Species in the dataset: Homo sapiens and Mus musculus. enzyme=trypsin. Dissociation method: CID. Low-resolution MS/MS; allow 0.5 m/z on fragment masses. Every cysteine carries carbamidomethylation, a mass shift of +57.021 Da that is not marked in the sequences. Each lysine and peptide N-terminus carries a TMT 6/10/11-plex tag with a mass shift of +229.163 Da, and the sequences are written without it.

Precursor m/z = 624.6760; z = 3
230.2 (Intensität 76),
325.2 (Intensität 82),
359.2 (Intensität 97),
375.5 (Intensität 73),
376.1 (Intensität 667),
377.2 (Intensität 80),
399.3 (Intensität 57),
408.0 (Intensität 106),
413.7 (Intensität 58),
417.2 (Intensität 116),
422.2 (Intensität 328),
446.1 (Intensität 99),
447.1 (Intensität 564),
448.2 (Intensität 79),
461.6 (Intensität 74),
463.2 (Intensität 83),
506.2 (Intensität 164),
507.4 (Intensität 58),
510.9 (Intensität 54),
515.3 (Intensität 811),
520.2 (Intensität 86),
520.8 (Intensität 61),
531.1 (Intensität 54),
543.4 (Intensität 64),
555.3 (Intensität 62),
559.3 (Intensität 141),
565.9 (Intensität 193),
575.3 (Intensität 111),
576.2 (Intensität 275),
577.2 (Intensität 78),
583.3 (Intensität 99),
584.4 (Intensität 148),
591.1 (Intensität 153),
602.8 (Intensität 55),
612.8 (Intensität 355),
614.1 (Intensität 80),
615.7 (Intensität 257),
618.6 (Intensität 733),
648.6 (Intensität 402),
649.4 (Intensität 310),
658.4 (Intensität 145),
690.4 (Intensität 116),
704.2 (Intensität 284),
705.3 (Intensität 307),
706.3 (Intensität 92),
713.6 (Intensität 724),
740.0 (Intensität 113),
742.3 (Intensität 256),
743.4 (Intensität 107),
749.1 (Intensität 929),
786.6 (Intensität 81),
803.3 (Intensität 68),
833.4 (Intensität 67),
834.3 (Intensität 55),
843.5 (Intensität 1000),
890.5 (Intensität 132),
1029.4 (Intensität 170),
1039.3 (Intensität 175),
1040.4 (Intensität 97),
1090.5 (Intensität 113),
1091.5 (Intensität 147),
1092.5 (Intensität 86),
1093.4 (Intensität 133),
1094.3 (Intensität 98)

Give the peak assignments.
y1 +K = 376.1, y2 +A = 447.1, y3 +E = 576.2, y4 +E = 705.3, y5 +Q = 833.4, y5++ = 417.2, y7 +PV = 1029.4, y7++ = 515.3, y8++ +T = 565.9, b4 = 614.1, b5 +Q = 742.3, b6++ +T = 422.2, b8 +PV = 1039.3, b8++ = 520.2, b9++ +Q = 584.4, b10++ +E = 648.6, b11++ +E = 713.6, b12++ +A = 749.1, y7-H2O++ = 506.2, b7-H2O++ = 461.6, b9-H2O++ = 575.3, b11-H2O++ = 704.2, precursor-H2O+++ = 618.6, y1 isotope = 377.2, y2 isotope = 448.2, y3 isotope = 577.2, y4 isotope = 706.3, b5 isotope = 743.4, b8 isotope = 1040.4

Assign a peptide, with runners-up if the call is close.
SPEAQTPVQEEAK (near certain, 99%)

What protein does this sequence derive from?
Neurofilament heavy polypeptide (Nefh, P19246, Mus musculus), residues 834 to 846.

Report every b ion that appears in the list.
b4, b5, b6, b8, b9, b10, b11 and b12.

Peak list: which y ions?
y1, y2, y3, y4, y5, y7 and y8.